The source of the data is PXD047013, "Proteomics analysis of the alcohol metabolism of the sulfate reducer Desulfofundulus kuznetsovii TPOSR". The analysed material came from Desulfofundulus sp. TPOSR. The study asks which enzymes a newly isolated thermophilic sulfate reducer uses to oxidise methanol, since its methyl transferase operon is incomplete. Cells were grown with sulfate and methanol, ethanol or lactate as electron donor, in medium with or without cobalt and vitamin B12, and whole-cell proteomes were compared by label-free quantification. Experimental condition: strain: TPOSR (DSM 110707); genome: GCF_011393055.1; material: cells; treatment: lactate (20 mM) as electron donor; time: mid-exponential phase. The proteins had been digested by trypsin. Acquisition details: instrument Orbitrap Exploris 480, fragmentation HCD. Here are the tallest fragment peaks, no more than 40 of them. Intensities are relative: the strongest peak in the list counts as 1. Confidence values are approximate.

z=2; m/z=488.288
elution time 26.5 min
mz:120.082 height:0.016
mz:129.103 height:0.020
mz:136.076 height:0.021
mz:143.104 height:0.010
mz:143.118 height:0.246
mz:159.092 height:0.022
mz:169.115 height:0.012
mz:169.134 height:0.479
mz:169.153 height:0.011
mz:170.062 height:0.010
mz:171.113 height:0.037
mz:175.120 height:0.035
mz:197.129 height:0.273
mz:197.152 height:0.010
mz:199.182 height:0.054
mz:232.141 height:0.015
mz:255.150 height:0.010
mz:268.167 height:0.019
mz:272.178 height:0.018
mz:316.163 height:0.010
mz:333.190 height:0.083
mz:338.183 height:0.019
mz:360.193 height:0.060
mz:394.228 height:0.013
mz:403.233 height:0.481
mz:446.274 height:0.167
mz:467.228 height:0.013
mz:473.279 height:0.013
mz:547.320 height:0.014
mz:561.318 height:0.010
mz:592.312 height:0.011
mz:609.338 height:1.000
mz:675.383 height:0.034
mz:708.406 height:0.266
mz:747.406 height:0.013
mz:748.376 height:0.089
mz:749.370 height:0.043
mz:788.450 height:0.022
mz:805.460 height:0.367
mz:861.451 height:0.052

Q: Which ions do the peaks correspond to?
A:
* 175.12 = y1
* 232.14 = y2
* 333.19 = y3
* 446.27 = y4
* 609.34 = y5
* 708.41 = y6
* 805.46 = y7
* 403.23 = y7²⁺
* 171.11 = b2
* 268.17 = b3
* 316.16 = y3-NH3
* 592.31 = y5-NH3
* 394.23 = y7-H2O²⁺
* 143.12 = a2
* 169.13 = PV-CO internal
* 197.13 = PV internal
* 360.19 = PVY internal
* 473.28 = IPVY internal
* 136.08 = Y immonium

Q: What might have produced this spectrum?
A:
#1 GIPVYLTGR	99%

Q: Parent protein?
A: Phosphoglucomutase (SAMN02745219_02185, A0A1M6I1P1, Desulfofundulus thermosubterraneus), residues 71 to 79.

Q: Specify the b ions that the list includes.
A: b2 and b3.

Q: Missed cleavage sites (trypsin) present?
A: No, none.